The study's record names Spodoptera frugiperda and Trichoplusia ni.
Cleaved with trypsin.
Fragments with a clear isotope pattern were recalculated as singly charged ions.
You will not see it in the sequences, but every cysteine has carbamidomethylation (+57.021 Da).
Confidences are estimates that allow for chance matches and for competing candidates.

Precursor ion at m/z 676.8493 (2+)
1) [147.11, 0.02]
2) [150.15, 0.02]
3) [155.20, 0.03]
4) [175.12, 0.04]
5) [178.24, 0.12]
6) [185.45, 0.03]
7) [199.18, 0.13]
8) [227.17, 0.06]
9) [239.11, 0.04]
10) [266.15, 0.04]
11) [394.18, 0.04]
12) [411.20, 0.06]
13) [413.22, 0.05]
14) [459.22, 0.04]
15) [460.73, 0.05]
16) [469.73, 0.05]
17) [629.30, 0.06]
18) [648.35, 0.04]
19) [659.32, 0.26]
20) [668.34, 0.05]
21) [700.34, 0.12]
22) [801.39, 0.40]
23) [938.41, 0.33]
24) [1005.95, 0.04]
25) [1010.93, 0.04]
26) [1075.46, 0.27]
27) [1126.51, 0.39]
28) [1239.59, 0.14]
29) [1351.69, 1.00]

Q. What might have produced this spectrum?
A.
1. LLSTHTASEHTR: 0.99

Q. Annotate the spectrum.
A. y1 175.12; a2 199.18; b2 227.17; int THTA 411.20; y3 413.22; y8-H2O^2 460.73; y8^2 469.73; y5 629.30; precursor-NH3^2 668.34; y6 700.34; y7 801.39; y10 1126.51; y11 1239.59